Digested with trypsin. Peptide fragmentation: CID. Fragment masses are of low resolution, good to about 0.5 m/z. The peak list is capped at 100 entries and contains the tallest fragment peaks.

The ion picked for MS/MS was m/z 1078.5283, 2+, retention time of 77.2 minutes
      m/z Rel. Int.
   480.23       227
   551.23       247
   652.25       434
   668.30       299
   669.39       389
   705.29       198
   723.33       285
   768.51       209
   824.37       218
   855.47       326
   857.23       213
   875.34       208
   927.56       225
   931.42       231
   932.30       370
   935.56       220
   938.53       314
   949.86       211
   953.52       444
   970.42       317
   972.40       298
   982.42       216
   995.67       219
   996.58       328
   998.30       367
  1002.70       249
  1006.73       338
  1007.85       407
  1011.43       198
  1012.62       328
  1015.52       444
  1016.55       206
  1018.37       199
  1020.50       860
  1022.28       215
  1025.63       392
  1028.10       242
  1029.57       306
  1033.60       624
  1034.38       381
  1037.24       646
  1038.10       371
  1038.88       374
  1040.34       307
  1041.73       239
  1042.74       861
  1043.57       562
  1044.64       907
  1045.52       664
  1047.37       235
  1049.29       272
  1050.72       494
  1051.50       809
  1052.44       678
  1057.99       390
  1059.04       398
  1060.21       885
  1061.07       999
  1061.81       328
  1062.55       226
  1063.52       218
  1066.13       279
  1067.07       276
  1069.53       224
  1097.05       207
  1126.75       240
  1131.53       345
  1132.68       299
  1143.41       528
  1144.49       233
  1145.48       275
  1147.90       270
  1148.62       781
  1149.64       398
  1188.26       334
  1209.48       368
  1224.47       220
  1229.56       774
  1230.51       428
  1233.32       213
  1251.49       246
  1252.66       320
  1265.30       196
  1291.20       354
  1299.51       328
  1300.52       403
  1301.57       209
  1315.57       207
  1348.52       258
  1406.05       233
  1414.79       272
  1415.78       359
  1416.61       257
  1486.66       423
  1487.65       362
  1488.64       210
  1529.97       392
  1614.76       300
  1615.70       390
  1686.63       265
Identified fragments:
- y4, 480.23
- y5, 551.23
- y6, 652.25
- y7-H2O, 705.29
- y7, 723.33
- y8, 824.37
- b8, 927.56
- y9, 953.52
- y18 2+, 1022.28
- precursor-H2O 2+, 1069.53
- y11, 1229.56
- y11 isotope, 1230.51
- b11-NH3, 1315.57
- y15, 1686.63
Ranked matches:
  IQDINETIFEETATAASFR [very likely]
Formula: C94H146N24O34; Precursor mass error: -0.6 ppm; Neutral mass: 2155.042 Da